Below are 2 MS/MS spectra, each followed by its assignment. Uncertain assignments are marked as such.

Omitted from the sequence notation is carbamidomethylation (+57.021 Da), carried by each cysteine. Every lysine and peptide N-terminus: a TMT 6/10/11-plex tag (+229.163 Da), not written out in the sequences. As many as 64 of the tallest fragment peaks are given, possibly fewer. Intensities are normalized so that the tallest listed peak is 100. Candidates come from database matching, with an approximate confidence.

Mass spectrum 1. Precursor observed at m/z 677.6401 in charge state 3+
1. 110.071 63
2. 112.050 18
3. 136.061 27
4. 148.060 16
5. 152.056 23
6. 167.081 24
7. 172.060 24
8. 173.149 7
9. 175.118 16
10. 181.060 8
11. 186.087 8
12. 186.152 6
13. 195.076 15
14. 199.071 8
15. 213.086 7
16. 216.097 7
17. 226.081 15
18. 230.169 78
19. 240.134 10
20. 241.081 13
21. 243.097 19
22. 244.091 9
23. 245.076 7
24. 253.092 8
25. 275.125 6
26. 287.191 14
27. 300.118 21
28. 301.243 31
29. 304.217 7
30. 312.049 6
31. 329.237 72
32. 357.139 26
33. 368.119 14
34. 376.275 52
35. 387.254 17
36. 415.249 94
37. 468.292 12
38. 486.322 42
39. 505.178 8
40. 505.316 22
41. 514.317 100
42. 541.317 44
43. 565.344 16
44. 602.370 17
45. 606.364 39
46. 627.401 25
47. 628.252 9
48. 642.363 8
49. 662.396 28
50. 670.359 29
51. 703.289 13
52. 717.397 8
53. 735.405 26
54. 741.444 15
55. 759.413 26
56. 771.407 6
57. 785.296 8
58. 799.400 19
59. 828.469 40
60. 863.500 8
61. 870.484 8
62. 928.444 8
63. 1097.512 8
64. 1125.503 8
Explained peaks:
ion	m/z
y1+	148.060
y5+	628.252
b1+	287.191
b2+	415.249
b3+	514.317
b4+	627.401
b5+	741.444
b6+	870.484
a2+	387.254
a3+	486.322
internal HDD	368.119
internal HHDD	505.178
imm. H	110.071
intact tag	230.169
Plausible peptides:
* GQVINET[Phospho]SQHHDDLE, probability 50%
* GQVINETS[Phospho]QHHDDLE, probability 50%
From protein: Vimentin (VIM, P08670)

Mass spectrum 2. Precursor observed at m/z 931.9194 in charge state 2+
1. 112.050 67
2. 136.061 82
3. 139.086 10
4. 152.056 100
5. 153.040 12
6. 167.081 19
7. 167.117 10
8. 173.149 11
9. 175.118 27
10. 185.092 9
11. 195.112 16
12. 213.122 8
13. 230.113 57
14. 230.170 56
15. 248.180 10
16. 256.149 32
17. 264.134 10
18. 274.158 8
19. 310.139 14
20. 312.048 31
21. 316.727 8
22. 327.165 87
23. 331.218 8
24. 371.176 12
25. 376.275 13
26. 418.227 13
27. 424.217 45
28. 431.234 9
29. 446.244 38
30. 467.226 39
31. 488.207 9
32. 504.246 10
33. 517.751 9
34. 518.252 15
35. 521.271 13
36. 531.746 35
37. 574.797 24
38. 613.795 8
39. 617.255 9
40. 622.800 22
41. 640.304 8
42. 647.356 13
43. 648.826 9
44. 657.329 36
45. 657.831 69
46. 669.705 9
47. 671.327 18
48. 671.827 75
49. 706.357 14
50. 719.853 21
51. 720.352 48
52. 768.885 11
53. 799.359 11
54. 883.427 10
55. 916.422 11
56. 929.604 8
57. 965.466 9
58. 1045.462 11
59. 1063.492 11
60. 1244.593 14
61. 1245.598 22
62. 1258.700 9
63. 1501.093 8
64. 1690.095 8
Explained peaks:
ion	m/z
y2+	230.113
y3+	327.165
y4+	424.217
y5+	521.271
b1+	331.218
b2+	446.244
b7++	531.746
y3-NH3+	310.139
y5-NH3+	504.246
b6-NH3+	916.422
b7-NH3+	1045.462
b9-H3PO4+	1244.593
b9-H3PO4++	622.800
b10-H3PO4++	671.327
b11-H3PO4++	719.853
internal DSRE	488.207
intact tag	230.170
Plausible peptides:
* TDSREDEIS[Phospho]PPPPN, probability 99%
Share of listed intensity explained: 32% | From protein: cAMP-dependent protein kinase type I-alpha regulatory subunit (PRKAR1A, P10644) | Cleavage: one end was not made by the enzyme | Residues whose order the peaks leave open: S3-E7, I8-S9, P13-N14

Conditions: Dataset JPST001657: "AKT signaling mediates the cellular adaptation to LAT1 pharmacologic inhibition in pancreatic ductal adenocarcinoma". Species: Homo sapiens. Enzyme used for proteolysis: trypsin. The data come from Q Exactive.